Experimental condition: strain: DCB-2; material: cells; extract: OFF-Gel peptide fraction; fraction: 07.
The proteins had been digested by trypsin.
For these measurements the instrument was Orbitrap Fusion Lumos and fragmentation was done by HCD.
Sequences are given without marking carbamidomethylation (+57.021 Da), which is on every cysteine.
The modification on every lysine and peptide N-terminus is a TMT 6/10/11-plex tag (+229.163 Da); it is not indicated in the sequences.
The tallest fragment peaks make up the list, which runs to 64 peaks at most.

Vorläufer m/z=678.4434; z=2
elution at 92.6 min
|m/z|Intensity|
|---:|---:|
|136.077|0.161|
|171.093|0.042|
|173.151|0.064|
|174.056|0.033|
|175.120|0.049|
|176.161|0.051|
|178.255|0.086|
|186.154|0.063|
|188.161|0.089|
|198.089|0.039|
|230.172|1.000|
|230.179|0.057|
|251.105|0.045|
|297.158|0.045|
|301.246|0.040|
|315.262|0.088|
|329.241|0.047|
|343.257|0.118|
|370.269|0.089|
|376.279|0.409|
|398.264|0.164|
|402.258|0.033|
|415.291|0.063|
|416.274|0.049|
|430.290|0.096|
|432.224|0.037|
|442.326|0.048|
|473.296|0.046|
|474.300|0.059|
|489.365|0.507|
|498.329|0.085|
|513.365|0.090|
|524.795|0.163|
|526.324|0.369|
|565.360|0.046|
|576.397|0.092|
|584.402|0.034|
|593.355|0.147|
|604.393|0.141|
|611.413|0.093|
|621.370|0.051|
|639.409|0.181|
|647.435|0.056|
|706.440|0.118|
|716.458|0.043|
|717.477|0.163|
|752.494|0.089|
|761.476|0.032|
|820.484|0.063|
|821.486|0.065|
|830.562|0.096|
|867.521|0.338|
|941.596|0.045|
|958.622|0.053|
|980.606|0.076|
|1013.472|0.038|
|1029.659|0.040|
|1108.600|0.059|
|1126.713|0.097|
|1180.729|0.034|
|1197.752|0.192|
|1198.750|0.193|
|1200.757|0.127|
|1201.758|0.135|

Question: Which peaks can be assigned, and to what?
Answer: 376.279: y1; 489.365: y2; 604.393: y3; 717.477: y4; 830.562: y5; 958.622: y6; 1029.659: y7; 398.264: b2; 526.324: b3; 639.409: b4; 752.494: b5; 867.521: b6; 980.606: b7; 941.596: y6-NH3; 370.269: a2; 498.329: a3; 611.413: a4; 230.172: whole tag

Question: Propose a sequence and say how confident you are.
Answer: PAQIIDLK
Match confidence: 0.99

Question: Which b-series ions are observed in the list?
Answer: b2, b3, b4, b5, b6 and b7.

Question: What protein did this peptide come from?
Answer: DNA polymerase I (polA, B8FU82), residues 172 to 179.